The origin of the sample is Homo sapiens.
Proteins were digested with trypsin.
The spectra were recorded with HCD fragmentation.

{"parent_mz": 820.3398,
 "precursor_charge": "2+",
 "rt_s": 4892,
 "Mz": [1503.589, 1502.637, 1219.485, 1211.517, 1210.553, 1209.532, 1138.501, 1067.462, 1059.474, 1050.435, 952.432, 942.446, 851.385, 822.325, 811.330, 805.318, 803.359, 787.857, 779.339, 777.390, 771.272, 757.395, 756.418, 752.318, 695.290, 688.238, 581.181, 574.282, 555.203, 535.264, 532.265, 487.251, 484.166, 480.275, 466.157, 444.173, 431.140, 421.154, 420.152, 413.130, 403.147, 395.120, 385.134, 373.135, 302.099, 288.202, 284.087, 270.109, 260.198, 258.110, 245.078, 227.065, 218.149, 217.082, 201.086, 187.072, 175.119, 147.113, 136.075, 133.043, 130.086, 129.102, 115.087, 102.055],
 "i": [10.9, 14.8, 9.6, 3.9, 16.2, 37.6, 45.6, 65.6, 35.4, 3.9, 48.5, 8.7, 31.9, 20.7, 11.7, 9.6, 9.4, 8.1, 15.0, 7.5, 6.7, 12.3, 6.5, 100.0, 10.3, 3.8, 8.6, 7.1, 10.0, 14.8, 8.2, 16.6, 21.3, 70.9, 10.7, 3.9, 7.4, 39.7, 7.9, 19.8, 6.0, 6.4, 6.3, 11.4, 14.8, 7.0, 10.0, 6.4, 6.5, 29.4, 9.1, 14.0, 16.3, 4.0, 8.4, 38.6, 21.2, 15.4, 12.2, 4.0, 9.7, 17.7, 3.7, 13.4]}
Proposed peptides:
1. EDGEAADTVGC[Carbamidomethyl]C[Carbamidomethyl]SLR, very strong
Mods: carbamidomethylation on C11 and carbamidomethylation on C12 | Molecular formula: C62H102N20O28S2 | Monoisotopic mass: 1638.6614 Da | Precursor mass error: +2.2 ppm | Protein: DNA topoisomerase I, mitochondrial (TOP1MT, Q969P6) | Organism: Homo sapiens | Measured neutral mass: 1638.665 Da
Ion assignments:
102.055 → a1
133.043 → immonium C(cam)
175.119 → y1
187.072 → GE internal
201.086 → EA internal
217.082 → a2
227.065 → b2-H2O
245.078 → b2
258.110 → GEA internal
284.087 → b3-H2O
288.202 → y2
302.099 → b3
373.135 → DGEA internal
403.147 → a4
413.130 → b4-H2O
431.140 → b4
484.166 → b5-H2O
535.264 → y4
555.203 → b6-H2O
688.238 → b7
695.290 → y5
752.318 → y6
771.272 → b8-H2O
811.330 → p-H2O++
851.385 → y7
952.432 → y8
1050.435 → y9-NH3
1067.462 → y9
1138.501 → y10
1209.532 → y11